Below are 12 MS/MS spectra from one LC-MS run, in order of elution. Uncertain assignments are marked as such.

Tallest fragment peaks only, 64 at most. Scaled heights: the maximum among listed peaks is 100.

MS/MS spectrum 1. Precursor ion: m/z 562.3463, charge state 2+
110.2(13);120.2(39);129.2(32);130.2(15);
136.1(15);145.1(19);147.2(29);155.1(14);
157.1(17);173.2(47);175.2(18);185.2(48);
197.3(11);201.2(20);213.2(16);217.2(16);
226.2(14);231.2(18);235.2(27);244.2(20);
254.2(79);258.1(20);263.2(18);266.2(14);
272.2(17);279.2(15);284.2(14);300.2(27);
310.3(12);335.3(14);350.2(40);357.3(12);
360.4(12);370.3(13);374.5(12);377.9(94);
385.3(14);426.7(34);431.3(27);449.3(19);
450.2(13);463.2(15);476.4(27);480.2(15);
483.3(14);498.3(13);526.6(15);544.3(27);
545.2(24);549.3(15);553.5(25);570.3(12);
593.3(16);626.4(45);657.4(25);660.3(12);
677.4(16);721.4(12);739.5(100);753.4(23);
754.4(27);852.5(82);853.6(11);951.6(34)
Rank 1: ATVILAH(cam)TIK, probability 45%; none of these, probability 55%
Annotation: 739.5 (y6) | 852.5 (y7) | 254.2 (b3-H2O) | 173.2 (b2) | 626.4 (y5) | 426.7 (y7++) | 951.6 (y8) | 129.2 (y1-H2O) | 147.2 (y1) | 476.4 (y8++) | 553.5 (precursor-H2O++) | 244.2 (a3) | 145.1 (a2) | 272.2 (b3) | 155.1 (b2-H2O) | 385.3 (b4) | 498.3 (b5) | 370.3 (y6++) | 721.4 (y6-H2O) | 357.3 (a4) | 853.6 (y7 13C)

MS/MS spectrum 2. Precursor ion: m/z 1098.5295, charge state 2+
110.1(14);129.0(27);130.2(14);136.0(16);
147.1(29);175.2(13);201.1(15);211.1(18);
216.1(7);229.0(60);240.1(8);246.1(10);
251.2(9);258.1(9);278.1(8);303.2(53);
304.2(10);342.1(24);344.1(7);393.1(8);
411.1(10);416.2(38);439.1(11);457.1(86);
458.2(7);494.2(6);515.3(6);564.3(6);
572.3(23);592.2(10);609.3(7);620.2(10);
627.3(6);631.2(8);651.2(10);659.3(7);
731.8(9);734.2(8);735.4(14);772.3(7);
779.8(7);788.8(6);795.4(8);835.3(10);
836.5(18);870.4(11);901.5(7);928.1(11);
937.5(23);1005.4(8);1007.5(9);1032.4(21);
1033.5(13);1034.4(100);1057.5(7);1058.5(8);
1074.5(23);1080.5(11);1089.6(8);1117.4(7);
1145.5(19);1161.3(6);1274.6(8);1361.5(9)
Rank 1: (ac)-ADIDYNTSEAHTTYGVIGVK, probability 85%; none of these, probability 15%
Annotation: 1034.4 (b9-NH3) | 457.1 (b4) | 229.0 (b2) | 303.2 (y3) | 416.2 (y4) | 147.1 (y1) | 129.0 (y1-H2O) | 342.1 (b3) | 937.5 (y9) | 572.3 (y6) | 1074.5 (y10) | 1145.5 (y11) | 211.1 (b2-H2O) | 836.5 (y8) | 136.0 (Y immonium) | 201.1 (a2) | 735.4 (y7) | 110.1 (H immonium) | 928.1 (y17++) | 439.1 (b4-H2O) | 870.4 (y16++) | 835.3 (b7) | 620.2 (b5) | 592.2 (a5) | 246.1 (y2) | 731.8 (y14++) | 1089.6 (precursor-H2O++) | 1274.6 (y12) | 734.2 (b6) | 1057.5 (y10-NH3) | 779.8 (y15-H2O++) | 458.2 (b4 13C) | 515.3 (y5) | 564.3 (y11-H2O++) | 788.8 (y15++)

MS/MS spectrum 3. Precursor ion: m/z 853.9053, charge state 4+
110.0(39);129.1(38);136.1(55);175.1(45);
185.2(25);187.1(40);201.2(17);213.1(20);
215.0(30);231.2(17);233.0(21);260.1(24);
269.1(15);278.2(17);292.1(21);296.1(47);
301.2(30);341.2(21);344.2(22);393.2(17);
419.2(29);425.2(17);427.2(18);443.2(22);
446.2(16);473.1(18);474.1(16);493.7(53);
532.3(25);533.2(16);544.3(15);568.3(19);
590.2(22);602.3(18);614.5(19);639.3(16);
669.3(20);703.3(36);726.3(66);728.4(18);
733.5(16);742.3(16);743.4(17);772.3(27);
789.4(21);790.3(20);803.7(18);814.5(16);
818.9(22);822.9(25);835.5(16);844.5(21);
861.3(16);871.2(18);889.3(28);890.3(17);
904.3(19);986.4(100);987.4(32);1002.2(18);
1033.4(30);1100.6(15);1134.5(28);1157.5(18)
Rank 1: ASHM(ox)FLSPDKDGQMTIYQTSGNPYGHIIMR with an M+1 precursor, probability 99%
Annotation: 986.4 (y8) | 726.3 (y6) | 136.1 (Y immonium) | 493.7 (y8++) | 296.1 (b3) | 175.1 (y1) | 110.0 (H immonium) | 703.3 (b6) | 987.4 (y8 13C) | 419.2 (y3) | 772.3 (b7-H2O) | 532.3 (y4) | 822.9 (b15-H2O++) | 443.2 (b4) | 818.9 (y14++) | 590.2 (b5) | 669.3 (y5) | 1157.5 (y10) | 425.2 (b4-H2O) | 278.2 (b3-H2O) | 1100.6 (y9)

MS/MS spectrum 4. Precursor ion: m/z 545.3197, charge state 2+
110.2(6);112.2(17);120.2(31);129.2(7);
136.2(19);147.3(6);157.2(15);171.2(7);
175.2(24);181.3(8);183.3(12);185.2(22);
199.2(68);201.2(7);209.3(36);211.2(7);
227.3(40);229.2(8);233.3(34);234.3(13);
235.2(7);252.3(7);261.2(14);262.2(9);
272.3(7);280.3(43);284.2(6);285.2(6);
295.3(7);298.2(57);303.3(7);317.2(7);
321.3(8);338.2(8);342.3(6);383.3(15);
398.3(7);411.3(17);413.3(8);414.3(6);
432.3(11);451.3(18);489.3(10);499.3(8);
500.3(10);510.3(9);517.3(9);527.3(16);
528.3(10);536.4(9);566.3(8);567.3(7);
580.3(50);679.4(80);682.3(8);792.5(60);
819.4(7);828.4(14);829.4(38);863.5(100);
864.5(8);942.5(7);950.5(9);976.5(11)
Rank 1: (+26)-LSALVEIYR, probability 85%; none of these, probability 15%
Annotation: 863.5 (y7) | 679.4 (y5) | 199.2 (a2) | 792.5 (y6) | 298.2 (b3) | 580.3 (y4) | 280.3 (b3-H2O) | 227.3 (b2) | 209.3 (b2-H2O) | 175.2 (y1) | 136.2 (Y immonium) | 451.3 (y3) | 411.3 (b4) | 112.2 (a1) | 383.3 (a4) | 157.2 (y1-H2O) | 432.3 (y7++) | 950.5 (y8) | 510.3 (b5) | 536.4 (precursor-H2O++) | 338.2 (y2) | 321.3 (y2-NH3) | 864.5 (y7 13C)

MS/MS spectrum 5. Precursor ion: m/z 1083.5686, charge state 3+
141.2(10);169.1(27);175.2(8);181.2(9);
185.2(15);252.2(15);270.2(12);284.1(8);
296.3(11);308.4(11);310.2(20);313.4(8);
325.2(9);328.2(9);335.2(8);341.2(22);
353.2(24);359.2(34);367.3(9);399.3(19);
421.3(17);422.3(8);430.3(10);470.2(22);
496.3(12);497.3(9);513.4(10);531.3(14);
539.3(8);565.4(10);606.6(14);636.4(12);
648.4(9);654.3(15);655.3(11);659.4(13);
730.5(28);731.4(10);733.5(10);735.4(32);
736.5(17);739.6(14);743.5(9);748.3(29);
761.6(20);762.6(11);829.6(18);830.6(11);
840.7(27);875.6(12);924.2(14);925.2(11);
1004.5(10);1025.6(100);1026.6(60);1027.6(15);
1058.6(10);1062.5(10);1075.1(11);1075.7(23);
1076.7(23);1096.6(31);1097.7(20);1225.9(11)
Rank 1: no peptide assigned

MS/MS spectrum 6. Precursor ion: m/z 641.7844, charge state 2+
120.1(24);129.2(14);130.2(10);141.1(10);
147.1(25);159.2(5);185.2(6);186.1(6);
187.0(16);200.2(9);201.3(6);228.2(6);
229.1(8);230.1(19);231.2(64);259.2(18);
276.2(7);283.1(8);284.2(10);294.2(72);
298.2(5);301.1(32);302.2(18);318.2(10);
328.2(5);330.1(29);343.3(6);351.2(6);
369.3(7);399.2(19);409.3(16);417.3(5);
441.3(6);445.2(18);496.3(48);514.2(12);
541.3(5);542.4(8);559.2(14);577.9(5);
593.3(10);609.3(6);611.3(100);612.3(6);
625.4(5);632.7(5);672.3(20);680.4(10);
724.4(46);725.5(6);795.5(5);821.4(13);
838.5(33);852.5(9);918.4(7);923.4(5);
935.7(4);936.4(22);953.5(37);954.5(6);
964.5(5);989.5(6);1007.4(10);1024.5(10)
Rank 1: (pyro)-EFADNLDSDFK, probability 75%; none of these, probability 25%
Annotation: 611.3 (y5) | 294.2 (y2) | 231.2 (a2) | 496.3 (y4) | 724.4 (y6) | 953.5 (y8) | 838.5 (y7) | 330.1 (b3) | 147.1 (y1) | 120.1 (F immonium) | 936.4 (y8-NH3) | 672.3 (b6) | 259.2 (b2) | 445.2 (b4) | 409.3 (y3) | 129.2 (y1-H2O) | 559.2 (b5) | 821.4 (y7-NH3) | 593.3 (y5-H2O) | 1007.4 (y9-NH3) | 1024.5 (y9) | 276.2 (y2-H2O) | 989.5 (b9) | 954.5 (y8 13C) | 725.5 (y6 13C) | 612.3 (y5 13C) | 541.3 (b5-H2O) | 417.3 (a4)

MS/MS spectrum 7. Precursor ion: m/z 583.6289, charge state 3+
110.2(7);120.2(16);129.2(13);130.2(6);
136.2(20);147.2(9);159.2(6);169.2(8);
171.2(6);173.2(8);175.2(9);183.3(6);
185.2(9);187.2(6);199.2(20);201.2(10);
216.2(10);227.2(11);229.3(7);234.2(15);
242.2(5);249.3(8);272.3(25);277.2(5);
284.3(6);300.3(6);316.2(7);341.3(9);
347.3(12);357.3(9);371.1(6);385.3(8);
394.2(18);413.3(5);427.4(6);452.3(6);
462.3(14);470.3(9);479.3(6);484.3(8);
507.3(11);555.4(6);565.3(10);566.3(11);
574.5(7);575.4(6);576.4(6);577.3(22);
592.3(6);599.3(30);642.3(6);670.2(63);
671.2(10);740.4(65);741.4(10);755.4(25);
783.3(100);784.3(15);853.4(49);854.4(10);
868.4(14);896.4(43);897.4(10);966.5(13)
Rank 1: (+26)-DRGEDALIIYDDLSK, probability 50%; none of these, probability 50%
Annotation: 783.3 (b7) | 740.4 (y6) | 670.2 (b6) | 853.4 (y7) | 896.4 (b8) | 599.3 (b5) | 577.3 (y5) | 136.2 (Y immonium) | 784.3 (b7 13C) | 234.2 (y2) | 462.3 (y4) | 966.5 (y8) | 347.3 (y3) | 741.4 (y6 13C) | 897.4 (b8 13C) | 671.2 (b6 13C) | 854.4 (y7 13C) | 216.2 (y2-H2O) | 147.2 (y1) | 484.3 (b4) | 427.4 (y7++) | 642.3 (a6) | 300.3 (b5++)

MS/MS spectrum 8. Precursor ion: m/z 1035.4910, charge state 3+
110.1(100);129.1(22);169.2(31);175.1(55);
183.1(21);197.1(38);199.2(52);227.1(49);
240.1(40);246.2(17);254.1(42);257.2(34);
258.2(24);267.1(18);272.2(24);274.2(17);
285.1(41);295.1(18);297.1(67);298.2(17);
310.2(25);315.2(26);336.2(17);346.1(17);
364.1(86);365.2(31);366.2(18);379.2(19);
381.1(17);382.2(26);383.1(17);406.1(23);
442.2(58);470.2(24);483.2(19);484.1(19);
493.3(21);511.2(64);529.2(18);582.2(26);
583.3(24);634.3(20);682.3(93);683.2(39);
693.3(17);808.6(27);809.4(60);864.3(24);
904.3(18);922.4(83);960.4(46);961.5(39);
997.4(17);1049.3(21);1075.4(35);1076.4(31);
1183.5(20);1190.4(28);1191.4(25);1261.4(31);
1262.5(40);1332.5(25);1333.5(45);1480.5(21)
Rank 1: EQGLTPVLC(cam)IGETE(me)AENEAGKTEEVC(cam)AR, probability 35%; EQGLTPVLC(cam)IGETEAE(me)NEAGKTEEVC(cam)AR, probability 35%; EQGLTPVLC(cam)IGETEAENE(me)AGKTEEVC(cam)AR, probability 5%; EQGLTPVLC(cam)IGE(me)TEAENEAGKTEEVC(cam)AR, probability 5%; none of these, probability 20%
Too few site-determining ions to place the modification firmly.
Annotation for the first candidate: 682.3 (y12++) | 297.1 (b3-H2O) | 511.2 (b5-H2O) | 175.1 (y1) | 240.1 (b2-H2O) | 1190.4 (y21++) | 382.2 (y6++) | 315.2 (b3) | 864.3 (y7) | 406.1 (y3) | 1049.3 (y9) | 634.3 (y5) | 904.3 (y16++) | 529.2 (b5) | 246.2 (y2) | 997.4 (y18++)

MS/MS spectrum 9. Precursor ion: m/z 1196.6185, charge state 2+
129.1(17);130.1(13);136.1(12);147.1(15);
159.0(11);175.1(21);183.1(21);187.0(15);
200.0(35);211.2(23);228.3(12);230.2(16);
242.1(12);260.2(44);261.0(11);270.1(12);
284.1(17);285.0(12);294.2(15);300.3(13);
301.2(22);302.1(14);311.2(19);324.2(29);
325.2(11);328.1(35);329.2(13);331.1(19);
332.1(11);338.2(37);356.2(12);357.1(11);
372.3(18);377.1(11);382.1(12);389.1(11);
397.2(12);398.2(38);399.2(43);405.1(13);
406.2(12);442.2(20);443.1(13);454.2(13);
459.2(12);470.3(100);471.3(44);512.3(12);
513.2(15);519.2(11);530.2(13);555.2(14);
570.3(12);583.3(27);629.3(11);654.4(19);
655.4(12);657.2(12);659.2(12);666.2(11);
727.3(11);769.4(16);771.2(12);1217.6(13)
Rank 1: AQQAMQLM(ox)QEGNYIDALPLLK with an M+1 precursor, probability 60%; AQQAMQLM(ox)QEGN(deam)YIDALPLLK, probability 30%
The 1 Da shift has two readings: isotope or deamidation.
Annotation for the first candidate: 470.3 (y4) | 260.2 (y2) | 399.2 (b4) | 200.0 (b2) | 328.1 (b3) | 583.3 (y5) | 183.1 (b2-NH3) | 311.2 (b3-NH3) | 654.4 (y6) | 129.1 (y1-H2O) | 769.4 (y7) | 147.1 (y1) | 513.2 (b5-NH3) | 530.2 (b5) | 242.1 (y2-H2O) | 356.2 (y3-NH3) | 512.3 (b5-H2O) | 136.1 (Y immonium) | 771.2 (b7) | 382.1 (b4-NH3)

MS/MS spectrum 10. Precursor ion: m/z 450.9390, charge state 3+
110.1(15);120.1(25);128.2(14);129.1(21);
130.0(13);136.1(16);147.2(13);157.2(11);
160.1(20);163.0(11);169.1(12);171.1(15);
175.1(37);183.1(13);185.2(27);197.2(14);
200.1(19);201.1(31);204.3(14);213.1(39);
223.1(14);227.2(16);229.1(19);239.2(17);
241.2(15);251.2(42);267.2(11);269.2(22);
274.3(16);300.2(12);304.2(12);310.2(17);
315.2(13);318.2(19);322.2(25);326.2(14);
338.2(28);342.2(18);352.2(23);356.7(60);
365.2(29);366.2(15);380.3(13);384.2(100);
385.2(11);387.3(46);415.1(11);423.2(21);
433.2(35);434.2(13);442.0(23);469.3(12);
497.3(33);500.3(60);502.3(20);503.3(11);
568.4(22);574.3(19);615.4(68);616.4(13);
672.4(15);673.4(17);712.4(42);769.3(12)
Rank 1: (ac)-LLDLAAPDIIVR, probability 75%; none of these, probability 25%
Annotation: 384.2 (b3) | 615.4 (y5) | 500.3 (y4) | 356.7 (y6++) | 387.3 (y3) | 251.2 (b2-H2O or y4++) | 712.4 (y6) | 175.1 (y1) | 497.3 (b4) | 269.2 (b2) | 568.4 (b5) | 274.3 (y2) | 241.2 (a2) | 616.4 (y5 13C) | 469.3 (a4) | 385.2 (b3 13C)

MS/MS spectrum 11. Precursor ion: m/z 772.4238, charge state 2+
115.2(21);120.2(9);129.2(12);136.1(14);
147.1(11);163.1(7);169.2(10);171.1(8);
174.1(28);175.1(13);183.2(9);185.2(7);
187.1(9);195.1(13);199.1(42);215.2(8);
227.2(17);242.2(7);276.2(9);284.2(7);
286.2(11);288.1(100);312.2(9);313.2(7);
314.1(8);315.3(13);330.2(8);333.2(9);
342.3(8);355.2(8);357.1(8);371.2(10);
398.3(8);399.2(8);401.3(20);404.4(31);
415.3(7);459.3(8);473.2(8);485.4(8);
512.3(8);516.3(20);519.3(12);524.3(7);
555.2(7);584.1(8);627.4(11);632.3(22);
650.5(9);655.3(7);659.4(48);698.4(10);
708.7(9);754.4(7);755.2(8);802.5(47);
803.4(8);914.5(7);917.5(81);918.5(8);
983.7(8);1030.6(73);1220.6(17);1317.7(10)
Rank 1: LLPW(kyn)IDGLLDAGEK, probability 90%
Annotation: 917.5 (y9) | 1030.6 (y10) | 659.4 (y12++) | 802.5 (y8) | 199.1 (a2) | 404.4 (y4) | 632.3 (y6) | 227.2 (b2) | 1220.6 (y11) | 519.3 (y5) | 129.2 (y1-H2O) | 147.1 (y1) | 627.4 (b5) | 1317.7 (y12) | 650.5 (y12-H2O++) | 276.2 (y2) | 333.2 (y3) | 459.3 (y9++) | 803.4 (y8 13C) | 918.5 (y9 13C)

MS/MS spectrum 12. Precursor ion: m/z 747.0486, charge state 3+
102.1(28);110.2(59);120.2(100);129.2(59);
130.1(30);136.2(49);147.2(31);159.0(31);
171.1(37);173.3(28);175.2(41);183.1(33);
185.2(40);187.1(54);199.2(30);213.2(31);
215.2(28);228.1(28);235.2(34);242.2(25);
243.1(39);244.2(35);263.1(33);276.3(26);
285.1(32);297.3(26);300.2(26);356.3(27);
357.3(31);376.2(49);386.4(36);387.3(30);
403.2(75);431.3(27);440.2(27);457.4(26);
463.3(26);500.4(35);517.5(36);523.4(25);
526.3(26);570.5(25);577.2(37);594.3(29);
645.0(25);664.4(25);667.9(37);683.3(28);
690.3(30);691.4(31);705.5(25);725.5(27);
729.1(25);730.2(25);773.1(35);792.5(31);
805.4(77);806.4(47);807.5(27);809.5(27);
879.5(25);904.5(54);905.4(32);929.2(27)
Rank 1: RLVDLPGYGYAEVPEEM(ox)KR with an M+1 precursor, probability 99%
Annotation: 805.4 (y6) | 129.2 (a1) | 904.5 (y7) | 136.2 (Y immonium) | 376.2 (b7++) | 806.4 (y6 13C) | 175.2 (y1) | 185.2 (b3++) | 667.9 (b12++) | 773.1 (y13++) | 905.4 (y7 13C) | 594.3 (b11-H2O++) | 242.2 (a2)

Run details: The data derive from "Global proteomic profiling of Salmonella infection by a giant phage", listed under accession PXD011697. Sample from Salmonella phage SPN3US. Sample conditions: material: cells; medium: M9CA medium with glucose. The proteins had been digested by trypsin. MS used: Orbitrap Fusion Lumos. Fragment masses are of low resolution, good to about 0.5 m/z.